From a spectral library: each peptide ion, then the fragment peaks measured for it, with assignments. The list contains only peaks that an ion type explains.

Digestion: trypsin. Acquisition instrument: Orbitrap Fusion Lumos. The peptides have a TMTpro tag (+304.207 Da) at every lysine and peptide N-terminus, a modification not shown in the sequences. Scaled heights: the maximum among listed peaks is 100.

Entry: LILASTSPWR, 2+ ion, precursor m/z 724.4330
175.119 32 y1
305.214 25 cleaved tag
344.171 14 y2-NH3
390.303 37 a1
418.298 100 b1
441.223 71 y3-NH3
458.249 30 y3
503.386 8 a2
528.255 14 y4-NH3
531.382 62 b2
545.282 22 y4
644.466 52 b3
646.329 9 y5
715.424 19 parent-H2O++
715.503 41 b4
733.361 22 y6
784.524 6 b5-H2O
802.534 14 b5
804.398 41 y7
885.576 17 b6-H2O
903.585 12 b6
917.481 65 y8
972.603 24 b7-H2O
990.615 18 b7
1030.565 86 y9
Estimated confidence: 99%

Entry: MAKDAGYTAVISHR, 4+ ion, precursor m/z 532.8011
136.076 29 imm Y
175.119 11 y1
225.098 4 internal-SH
305.214 8 cleaved tag
306.185 5 y5++
312.177 6 y2
382.184 6 y3-NH3
399.209 33 y3
436.255 11 b1
470.301 15 b3++
512.293 46 y4
527.815 56 b4++
563.333 25 b5++
591.844 100 b6++
611.361 33 y5
673.376 21 b7++
682.398 27 y6
714.895 15 b8-H2O++
723.900 10 b8++
750.412 6 b9-H2O++
759.417 9 b9++
783.445 16 y7
1003.523 2 y9
Estimated confidence: 99%